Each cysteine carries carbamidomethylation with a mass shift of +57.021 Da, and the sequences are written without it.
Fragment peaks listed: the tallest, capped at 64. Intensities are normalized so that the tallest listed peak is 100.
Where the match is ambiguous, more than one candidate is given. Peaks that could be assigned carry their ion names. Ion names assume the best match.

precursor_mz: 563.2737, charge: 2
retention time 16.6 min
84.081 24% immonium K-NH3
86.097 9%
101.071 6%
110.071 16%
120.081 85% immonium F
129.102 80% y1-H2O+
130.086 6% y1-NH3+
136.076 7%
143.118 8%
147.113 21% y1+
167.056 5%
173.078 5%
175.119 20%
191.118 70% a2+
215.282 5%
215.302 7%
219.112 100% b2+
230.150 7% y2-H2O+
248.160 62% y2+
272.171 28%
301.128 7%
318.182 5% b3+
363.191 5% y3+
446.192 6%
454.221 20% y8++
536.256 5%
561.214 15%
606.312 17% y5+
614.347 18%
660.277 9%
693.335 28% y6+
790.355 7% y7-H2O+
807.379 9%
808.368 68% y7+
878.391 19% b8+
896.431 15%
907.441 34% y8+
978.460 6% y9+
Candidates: {"FAVN(deam)SDKDTK": "99%"}
Elemental formula: C48H76N12O19 | Monoisotopic mass: 1124.5350 Da | Error: -1.9 ppm | Bond coverage: 8 of 9 | Precursor neutral mass: 1124.533 Da

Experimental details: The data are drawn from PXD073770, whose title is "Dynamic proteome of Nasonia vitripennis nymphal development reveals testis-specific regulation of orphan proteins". The material is from Nasonia vitripennis. Proteolytic enzyme: trypsin. Instrument used: Q Exactive HF.